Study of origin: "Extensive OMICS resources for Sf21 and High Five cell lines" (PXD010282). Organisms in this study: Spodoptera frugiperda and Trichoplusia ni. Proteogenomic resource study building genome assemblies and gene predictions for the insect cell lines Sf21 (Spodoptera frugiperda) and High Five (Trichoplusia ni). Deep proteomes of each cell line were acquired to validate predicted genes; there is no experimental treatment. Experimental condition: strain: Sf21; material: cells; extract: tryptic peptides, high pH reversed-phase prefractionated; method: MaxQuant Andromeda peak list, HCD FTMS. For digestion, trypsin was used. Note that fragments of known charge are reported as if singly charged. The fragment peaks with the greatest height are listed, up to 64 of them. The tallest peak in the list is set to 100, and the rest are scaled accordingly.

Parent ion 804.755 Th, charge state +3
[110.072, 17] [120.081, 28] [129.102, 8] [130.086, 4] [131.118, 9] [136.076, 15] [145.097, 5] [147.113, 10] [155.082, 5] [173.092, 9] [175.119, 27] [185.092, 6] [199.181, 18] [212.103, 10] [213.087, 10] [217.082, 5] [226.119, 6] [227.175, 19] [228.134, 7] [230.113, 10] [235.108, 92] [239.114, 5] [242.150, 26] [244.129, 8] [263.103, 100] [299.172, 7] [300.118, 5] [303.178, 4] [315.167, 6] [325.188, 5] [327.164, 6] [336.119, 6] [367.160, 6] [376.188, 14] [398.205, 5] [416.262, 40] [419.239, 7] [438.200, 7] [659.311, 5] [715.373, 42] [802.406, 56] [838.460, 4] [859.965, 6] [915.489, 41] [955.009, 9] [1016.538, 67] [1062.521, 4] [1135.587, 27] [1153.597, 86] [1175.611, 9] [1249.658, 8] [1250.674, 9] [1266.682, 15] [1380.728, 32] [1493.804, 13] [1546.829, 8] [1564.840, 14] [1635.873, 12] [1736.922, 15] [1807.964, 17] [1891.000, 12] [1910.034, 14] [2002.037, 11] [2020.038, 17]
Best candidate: DFIQTATAALNLHTLSPSDLQR, weak, 50%; DFIQTATAAINLHTLSPSDLQR, weak, 50%
Mass alone cannot separate the I and L versions.
Peak labels for the first candidate:
ion	m/z
imm H	110.072
imm F	120.081
int. TA-CO	145.097
int. TA-H2O	155.082
int. TA	173.092
y1	175.119
int. SP	185.092
int. QT-H2O	212.103
int. ATA-H2O	226.119
int. LN	228.134
int. QT	230.113
a2	235.108
int. HT	239.114
int. IQ	242.150
int. ATA	244.129
b2	263.103
int. ALN	299.172
int. PSD	300.118
y2	303.178
int. ATAA	315.167
b3	376.188
y3	416.262
y6	715.373
y7	802.406
y16-H2O^2	859.965
y8	915.489
y18^2	955.009
y9	1016.538
y10-H2O	1135.587
y10	1153.597
y11-NH3	1249.658
y11	1266.682
y12	1380.728
y13	1493.804
y14-H2O	1546.829
y14	1564.840
y15	1635.873
y16	1736.922
y17	1807.964
y18-H2O	1891.000
y19-NH3	2020.038